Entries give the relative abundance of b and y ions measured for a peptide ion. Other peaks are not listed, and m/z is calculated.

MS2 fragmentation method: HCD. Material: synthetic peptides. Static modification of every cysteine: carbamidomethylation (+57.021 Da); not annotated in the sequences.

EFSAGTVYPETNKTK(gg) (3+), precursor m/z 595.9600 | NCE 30
BEGIN PEAKS
131.081 | 30 [y1 2+]
277.118 | 40 [b2]
353.198 | 10 [y5 2+]
435.187 | 10 [b4]
466.246 | 699 [y7 2+]
490.298 | 50 [y3]
547.777 | 230 [y8 2+]
593.257 | 30 [b6]
604.341 | 80 [y4]
676.346 | 20 [y11 2+]
692.325 | 40 [b7]
705.389 | 260 [y5]
834.432 | 160 [y6]
931.484 | 999 [y7]
1094.548 | 190 [y8]
1193.616 | 20 [y9]
END PEAKS

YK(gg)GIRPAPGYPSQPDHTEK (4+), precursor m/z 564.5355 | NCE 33
BEGIN PEAKS
136.074 | 559 [imm Y]
147.113 | 80 [y1]
257.635 | 30 [y4 2+]
276.155 | 20 [y2]
363.674 | 260 [y6 2+]
366.711 | 20 [b5 2+]
377.203 | 70 [y3]
406.208 | 70 [b2]
450.756 | 70 [b7 2+]
467.914 | 30 [b12 3+]
499.283 | 80 [b8 2+]
514.262 | 220 [y4]
519.746 | 140 [y9 2+]
527.793 | 400 [b9 2+]
609.325 | 779 [b10 2+]
617.311 | 20 [y17 3+]
629.289 | 70 [y5]
657.851 | 60 [b11 2+]
698.024 | 20 [y18 3+]
701.367 | 100 [b12 2+]
726.342 | 999 [y6]
732.415 | 40 [b5]
854.400 | 40 [y7]
900.505 | 130 [b7]
941.432 | 110 [y8]
997.558 | 40 [b8]
1038.485 | 100 [y9]
1054.579 | 170 [b9]
1217.643 | 160 [b10]
END PEAKS

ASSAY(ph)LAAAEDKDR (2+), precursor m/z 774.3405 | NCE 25
BEGIN PEAKS
159.076 | 20 [b2]
175.119 | 190 [y1]
290.146 | 30 [y2]
317.146 | 70 [b4]
418.241 | 190 [y3]
533.268 | 160 [y4]
560.175 | 250 [b5]
616.271 | 190 [y10 2+]
651.790 | 380 [y11 2+]
662.310 | 240 [y5]
673.259 | 200 [b6]
695.306 | 999 [y12 2+]
733.348 | 599 [y6]
738.822 | 290 [y13 2+]
744.296 | 220 [b7]
804.385 | 729 [y7]
815.333 | 190 [b8]
875.422 | 769 [y8]
886.371 | 120 [b9]
988.506 | 490 [y9]
1015.413 | 20 [b10]
1130.440 | 60 [b11]
1231.535 | 230 [y10]
1302.573 | 70 [y11]
1373.562 | 150 [b13]
END PEAKS

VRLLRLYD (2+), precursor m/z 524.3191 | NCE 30
BEGIN PEAKS
134.045 | 80 [y1]
256.177 | 170 [b2]
297.108 | 220 [y2]
319.727 | 330 [b5 2+]
369.261 | 40 [b3]
376.269 | 120 [b6 2+]
457.800 | 999 [b7 2+]
474.785 | 70 [y7 2+]
482.345 | 40 [b4]
566.293 | 50 [y4]
679.377 | 140 [y5]
792.461 | 440 [y6]
END PEAKS

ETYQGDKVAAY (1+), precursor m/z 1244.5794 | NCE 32
BEGIN PEAKS
394.161 | 242 [b3]
522.219 | 151 [b4]
551.319 | 172 [y5]
694.268 | 192 [b6]
822.363 | 333 [b7]
921.431 | 999 [b8]
992.468 | 585 [b9]
1063.505 | 282 [b10]
END PEAKS

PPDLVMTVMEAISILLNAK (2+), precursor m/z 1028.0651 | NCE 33
BEGIN PEAKS
147.113 | 140 [y1]
218.150 | 190 [y2]
310.140 | 410 [b3]
332.193 | 739 [y3]
423.224 | 859 [b4]
445.277 | 629 [y4]
522.292 | 999 [b5]
558.361 | 519 [y5]
653.333 | 649 [b6]
754.380 | 190 [b7]
758.477 | 220 [y7]
853.449 | 599 [b8]
942.598 | 170 [y9]
1113.532 | 410 [b10]
1184.569 | 539 [b11]
1202.681 | 470 [y11]
1297.653 | 180 [b12]
1301.750 | 170 [y12]
1402.797 | 250 [y13]
END PEAKS

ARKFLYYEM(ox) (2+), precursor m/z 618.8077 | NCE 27
BEGIN PEAKS
166.053 | 999 [y1]
228.146 | 60 [b2]
295.096 | 450 [y2]
356.240 | 80 [b3]
390.232 | 60 [b6 2+]
458.159 | 410 [y3]
471.763 | 160 [b7 2+]
503.309 | 140 [b4]
536.285 | 539 [b8 2+]
583.289 | 10 [y8 2+]
616.393 | 500 [b5]
621.222 | 190 [y4]
734.307 | 40 [y5]
779.456 | 759 [b6]
942.520 | 689 [b7]
1009.470 | 30 [y7]
1071.562 | 649 [b8]
END PEAKS

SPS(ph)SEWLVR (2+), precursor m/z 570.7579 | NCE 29
BEGIN PEAKS
175.119 | 390 [y1]
185.092 | 609 [b2]
274.187 | 230 [y2]
352.090 | 50 [b3]
387.271 | 320 [y3]
527.242 | 999 [y8 2+]
568.165 | 80 [b5]
573.351 | 959 [y4]
702.393 | 250 [y5]
754.244 | 50 [b6]
789.425 | 629 [y6]
956.424 | 330 [y7]
END PEAKS

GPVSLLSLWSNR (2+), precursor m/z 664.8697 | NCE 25
BEGIN PEAKS
155.081 | 310 [b2]
175.119 | 30 [y1]
254.150 | 270 [b3]
289.162 | 80 [y2]
341.182 | 150 [b4]
376.194 | 300 [y3]
454.266 | 270 [b5]
562.273 | 529 [y4]
567.350 | 260 [b6]
636.359 | 100 [y11 2+]
654.382 | 100 [b7]
675.357 | 280 [y5]
762.389 | 999 [y6]
767.466 | 70 [b8]
875.473 | 809 [y7]
953.545 | 40 [b9]
988.557 | 210 [y8]
1040.578 | 20 [b10]
1075.589 | 500 [y9]
1174.658 | 80 [y10]
END PEAKS

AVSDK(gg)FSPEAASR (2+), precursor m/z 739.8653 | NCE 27
BEGIN PEAKS
171.113 | 130 [b2]
175.119 | 50 [y1]
258.145 | 30 [b3]
262.151 | 100 [y2]
333.188 | 110 [y3]
373.172 | 30 [b4]
404.225 | 130 [y4]
533.268 | 30 [y5]
553.783 | 270 [y9 2+]
611.297 | 150 [y10 2+]
615.310 | 150 [b5]
630.321 | 809 [y6]
654.813 | 769 [y11 2+]
704.347 | 60 [y12 2+]
717.353 | 999 [y7]
762.378 | 160 [b6]
849.410 | 150 [b7]
864.421 | 929 [y8]
1075.505 | 30 [b9]
1106.559 | 150 [y9]
1146.543 | 30 [b10]
1221.586 | 80 [y10]
1308.618 | 230 [y11]
END PEAKS